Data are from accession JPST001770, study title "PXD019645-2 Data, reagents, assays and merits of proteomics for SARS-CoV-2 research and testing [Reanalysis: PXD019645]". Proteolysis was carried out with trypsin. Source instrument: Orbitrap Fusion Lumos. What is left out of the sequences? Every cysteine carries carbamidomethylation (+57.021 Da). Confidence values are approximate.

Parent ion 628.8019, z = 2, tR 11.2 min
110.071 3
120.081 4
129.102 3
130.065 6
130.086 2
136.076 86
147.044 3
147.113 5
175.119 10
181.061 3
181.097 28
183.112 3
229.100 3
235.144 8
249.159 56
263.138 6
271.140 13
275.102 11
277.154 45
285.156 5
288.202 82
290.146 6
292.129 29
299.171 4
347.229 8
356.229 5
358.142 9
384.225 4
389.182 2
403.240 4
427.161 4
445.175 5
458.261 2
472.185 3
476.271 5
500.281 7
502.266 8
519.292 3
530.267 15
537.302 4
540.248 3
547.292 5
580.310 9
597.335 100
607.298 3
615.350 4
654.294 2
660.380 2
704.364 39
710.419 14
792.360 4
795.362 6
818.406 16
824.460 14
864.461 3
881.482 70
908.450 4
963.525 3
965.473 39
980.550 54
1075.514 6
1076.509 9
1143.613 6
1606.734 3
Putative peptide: YQFNPMESIK (confidence 0.99)
Modified residues: none | Molecular formula: C57H85N13O17S | Calculated mass: 1255.5907 Da | Error: -1.2 ppm | Cleavages seen: 6 of 9 | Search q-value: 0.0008 | Precursor neutral mass: 1255.589 Da | Order taken from the database: Y1-Q2, P5-M6, S8-I9
Fragment assignments: {"y1": 147.11, "y3": 347.23, "y4": 476.27, "y6": 704.36, "y7": 818.41, "y8": 965.47, "b2": 292.13, "y1-H2O": 129.10, "y1-NH3": 130.09, "y4-H2O": 458.26, "y9-H2O": 1075.51, "y9-NH3": 1076.51, "b2-NH3": 275.10, "int. PME": 358.14, "int. PMES": 445.18, "int. NPME": 472.19, "Imm-F": 120.08, "Imm-Y": 136.08}